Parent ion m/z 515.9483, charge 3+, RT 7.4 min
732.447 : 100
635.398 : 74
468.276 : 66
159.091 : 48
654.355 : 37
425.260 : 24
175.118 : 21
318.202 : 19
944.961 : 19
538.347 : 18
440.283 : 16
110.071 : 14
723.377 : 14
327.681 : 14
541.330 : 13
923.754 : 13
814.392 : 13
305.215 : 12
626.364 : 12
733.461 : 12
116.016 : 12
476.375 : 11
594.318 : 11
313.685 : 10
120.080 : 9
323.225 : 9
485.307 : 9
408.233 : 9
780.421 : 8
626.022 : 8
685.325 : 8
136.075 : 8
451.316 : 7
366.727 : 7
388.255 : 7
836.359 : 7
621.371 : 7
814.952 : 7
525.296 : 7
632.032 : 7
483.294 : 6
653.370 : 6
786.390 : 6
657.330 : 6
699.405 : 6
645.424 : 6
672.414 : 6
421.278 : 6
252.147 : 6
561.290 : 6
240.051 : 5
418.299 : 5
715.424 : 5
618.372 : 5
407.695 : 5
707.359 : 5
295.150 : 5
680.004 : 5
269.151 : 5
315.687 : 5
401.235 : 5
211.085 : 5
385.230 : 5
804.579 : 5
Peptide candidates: {"[+304.2071]-YWC[+57.0215]PPLLHR": "99%"}
Elemental formula: C67[13C]7H109N17[15N]2O15S
Calculated monoisotopic mass: 1544.8247 Da
Precursor error: -1.0 ppm
Intensity explained: 61%
Bond coverage: 7 of 8
From protein: Nucleoporin NUP188 (NUP188, Q5SRE5)
Location: 974-982
Neutral mass: 1544.823 Da
Residues whose order the peaks leave open: L7-H8
What each peak is: 110.071 is Imm-H, 136.075 is Imm-Y, 159.091 is Imm-W, 175.118 is y1, 295.150 is y2-NH3, 305.215 is intact tag, 318.202 is y5(2+), 366.727 is y6(2+), 408.233 is y3-NH3, 421.278 is internal PPLL, 425.260 is y3, 440.283 is a1, 468.276 is b1, 538.347 is y4, 618.372 is y5-NH3, 626.364 is a2, 635.398 is y5, 654.355 is b2, 715.424 is y6-NH3, 732.447 is y6, 786.390 is a3, 814.392 is b3

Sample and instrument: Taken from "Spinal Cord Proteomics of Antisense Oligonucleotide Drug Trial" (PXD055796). The sample analysed here came from Homo sapiens. Recorded for this sample: run type: fraction series; material: spinal cord tissue; extract: high-pH reversed-phase peptide fraction; fraction: 24. Digestion enzyme: trypsin. Acquisition details: instrument Orbitrap Astral, fragmentation HCD.